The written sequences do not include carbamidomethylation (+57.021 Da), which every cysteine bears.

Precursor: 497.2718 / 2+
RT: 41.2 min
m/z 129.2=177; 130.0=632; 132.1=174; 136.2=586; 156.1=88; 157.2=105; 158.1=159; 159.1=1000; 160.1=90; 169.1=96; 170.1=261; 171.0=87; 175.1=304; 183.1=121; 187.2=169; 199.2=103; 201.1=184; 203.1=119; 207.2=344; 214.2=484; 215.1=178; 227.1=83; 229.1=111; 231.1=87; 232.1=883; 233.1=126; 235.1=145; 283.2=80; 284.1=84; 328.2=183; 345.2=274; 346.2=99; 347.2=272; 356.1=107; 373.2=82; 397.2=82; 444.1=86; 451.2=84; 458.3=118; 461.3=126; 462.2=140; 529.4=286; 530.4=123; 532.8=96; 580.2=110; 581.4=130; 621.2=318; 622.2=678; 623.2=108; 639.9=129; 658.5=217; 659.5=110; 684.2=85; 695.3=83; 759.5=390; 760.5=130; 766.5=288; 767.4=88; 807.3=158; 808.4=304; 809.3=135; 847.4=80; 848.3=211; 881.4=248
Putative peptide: AYTEALIGR (high, 99%)
Molecular formula: C44H72N12O14 | Calculated mass: 992.5291 Da | Precursor mass error: -0.0 ppm | Explained intensity: 37% | Bond coverage: 7 of 8 | Protein: Multifunctional 2-oxoglutarate metabolism enzyme (kgd, A0R2B1) | Stretches of unproven order: A1-Y2
Ions assigned: 175.1 [y1], 232.1 [y2], 345.2 [y3], 458.3 [y4], 529.4 [y5], 658.5 [y6], 759.5 [y7], 235.1 [b2], 157.2 [y1-H2O], 158.1 [y1-NH3], 214.2 [y2-H2O], 328.2 [y3-NH3], 207.2 [a2], 136.2 [Y immonium], 530.4 [y5 isotope], 659.5 [y6 isotope], 760.5 [y7 isotope]

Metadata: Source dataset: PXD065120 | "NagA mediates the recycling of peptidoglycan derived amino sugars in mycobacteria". Organism: Mycolicibacterium smegmatis. Sample conditions: material: whole cells; medium: Middlebrook 7H9; time: mid-exponential phase (OD600 0.8); genotype: nagA deletion mutant. enzyme=trypsin. Measurements were performed with Orbitrap Fusion as the instrument. Low-resolution MS/MS; allow 0.5 m/z on fragment masses.